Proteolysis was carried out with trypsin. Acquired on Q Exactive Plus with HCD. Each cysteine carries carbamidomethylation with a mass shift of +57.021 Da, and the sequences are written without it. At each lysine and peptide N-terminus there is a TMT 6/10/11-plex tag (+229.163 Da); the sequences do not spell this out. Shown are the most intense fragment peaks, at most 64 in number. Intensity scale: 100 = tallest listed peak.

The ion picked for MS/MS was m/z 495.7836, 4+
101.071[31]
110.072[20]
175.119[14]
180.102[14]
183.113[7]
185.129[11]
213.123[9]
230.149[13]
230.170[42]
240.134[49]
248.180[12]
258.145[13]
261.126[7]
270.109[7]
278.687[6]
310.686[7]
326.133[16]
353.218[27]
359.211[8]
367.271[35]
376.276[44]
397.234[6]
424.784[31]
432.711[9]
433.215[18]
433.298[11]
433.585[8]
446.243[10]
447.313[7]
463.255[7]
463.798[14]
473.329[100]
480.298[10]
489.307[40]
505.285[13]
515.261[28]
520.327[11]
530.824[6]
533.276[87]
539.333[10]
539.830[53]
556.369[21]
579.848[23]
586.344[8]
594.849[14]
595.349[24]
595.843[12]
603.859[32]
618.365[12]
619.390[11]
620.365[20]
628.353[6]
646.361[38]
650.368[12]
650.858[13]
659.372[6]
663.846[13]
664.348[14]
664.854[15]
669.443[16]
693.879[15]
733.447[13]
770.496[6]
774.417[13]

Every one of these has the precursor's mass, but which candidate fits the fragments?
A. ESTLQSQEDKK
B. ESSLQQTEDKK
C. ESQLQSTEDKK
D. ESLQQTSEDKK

B.

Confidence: very strong, 99%
What each peak is:
immonium Q 101.07
whole tag 230.17
b1 359.21
y2²⁺ 367.27
y1 376.28
y3²⁺ 424.78
b2 446.24
y4-H2O²⁺ 480.30
y4²⁺ 489.31
a3 505.29
y5-H2O²⁺ 530.82
b3 533.28
y5²⁺ 539.83
y6-H2O²⁺ 594.85
y6-NH3²⁺ 595.35
y6²⁺ 603.86
a4 618.37
b4-H2O 628.35
b4 646.36
y7-NH3²⁺ 659.37
b5 774.42